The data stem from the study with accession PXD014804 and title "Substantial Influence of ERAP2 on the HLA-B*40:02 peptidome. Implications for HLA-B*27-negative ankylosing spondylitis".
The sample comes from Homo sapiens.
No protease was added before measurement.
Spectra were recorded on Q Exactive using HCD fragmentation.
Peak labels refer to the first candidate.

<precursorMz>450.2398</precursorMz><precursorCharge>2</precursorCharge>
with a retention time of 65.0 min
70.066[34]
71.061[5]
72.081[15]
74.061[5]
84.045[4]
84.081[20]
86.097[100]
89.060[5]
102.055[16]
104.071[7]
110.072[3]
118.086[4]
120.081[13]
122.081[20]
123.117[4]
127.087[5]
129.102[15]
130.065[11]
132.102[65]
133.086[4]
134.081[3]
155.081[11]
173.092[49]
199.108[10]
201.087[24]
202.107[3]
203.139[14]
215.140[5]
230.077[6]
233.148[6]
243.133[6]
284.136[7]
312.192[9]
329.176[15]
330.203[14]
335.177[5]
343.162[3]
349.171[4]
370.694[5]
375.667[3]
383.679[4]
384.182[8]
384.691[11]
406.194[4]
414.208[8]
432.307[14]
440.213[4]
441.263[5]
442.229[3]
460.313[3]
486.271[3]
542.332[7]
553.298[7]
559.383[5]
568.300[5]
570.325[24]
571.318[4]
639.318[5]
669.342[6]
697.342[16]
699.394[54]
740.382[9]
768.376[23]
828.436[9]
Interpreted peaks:
70.066,P immonium
84.045,E-H2O immonium
86.097,L/I immonium
102.055,E immonium
132.102,y1
173.092,a2
201.087,b2
203.139,y2
349.171,b6 2+
384.691,b7 2+
414.208,b4
486.271,y4
669.342,a6
697.342,b6
699.394,y6
740.382,a7
768.376,b7
828.436,y7
Best hit: AEGRPWAL
Confidence: good, 95%
Close rivals: n/a
Modifications: none; Theoretical neutral mass: 898.4661 Da; Explained intensity: 56%; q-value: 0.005; Protein match: Kinesin-like protein KIF22 (KIF22, Q14807); Protein's organism: Homo sapiens; Precursor neutral mass: 898.465 Da; Order not fixed by the main ion series: G3-R4, P5-W6